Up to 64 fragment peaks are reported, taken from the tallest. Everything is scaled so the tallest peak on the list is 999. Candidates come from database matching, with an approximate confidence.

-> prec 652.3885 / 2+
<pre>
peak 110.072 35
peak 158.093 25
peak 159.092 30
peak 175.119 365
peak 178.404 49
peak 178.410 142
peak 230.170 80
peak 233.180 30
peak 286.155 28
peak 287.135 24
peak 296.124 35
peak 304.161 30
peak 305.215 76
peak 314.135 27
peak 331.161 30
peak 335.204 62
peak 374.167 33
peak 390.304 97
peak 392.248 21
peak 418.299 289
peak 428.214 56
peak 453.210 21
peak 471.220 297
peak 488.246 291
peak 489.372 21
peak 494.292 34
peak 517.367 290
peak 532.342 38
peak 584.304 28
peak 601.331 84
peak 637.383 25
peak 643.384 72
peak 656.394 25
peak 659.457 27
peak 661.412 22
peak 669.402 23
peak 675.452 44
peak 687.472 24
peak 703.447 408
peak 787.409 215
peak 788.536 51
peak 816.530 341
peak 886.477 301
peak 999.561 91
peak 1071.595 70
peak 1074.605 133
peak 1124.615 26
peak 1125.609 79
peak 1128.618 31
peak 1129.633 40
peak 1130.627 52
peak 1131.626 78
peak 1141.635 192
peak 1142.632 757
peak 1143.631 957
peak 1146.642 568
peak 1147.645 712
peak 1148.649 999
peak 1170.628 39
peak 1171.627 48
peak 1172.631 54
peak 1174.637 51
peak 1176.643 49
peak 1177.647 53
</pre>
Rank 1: [+304.2071]-LVWIPSER (99%)
Formula: C55[13C]7H99N13[15N]2O15
Matched intensity: 38%
Protein: Myosin-10 (MYH10, P35580)
Protein positions: 35-42
Labelled peaks:
b3 703.447
y1 175.119
b4 816.530
y7 886.477
y4-NH3 471.220
y4 488.246
b2 517.367
b1 418.299
y6 787.409
a1 390.304
y5 601.331
cleaved tag 305.215
p-H2O²⁺ 643.384
a4 788.536
a3 675.452
internal PSE-H2O 296.124
y3-NH3 374.167
imm(W) 159.092
y2 304.161
y5-NH3 584.304
y2-H2O 286.155
internal PSE 314.135
y1-NH3 158.093
y2-NH3 287.135
a2 489.372

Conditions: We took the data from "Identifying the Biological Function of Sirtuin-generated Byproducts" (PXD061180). The sample under study is from Homo sapiens. The protease used was trypsin. Acquisition: HCD on Orbitrap Fusion Lumos.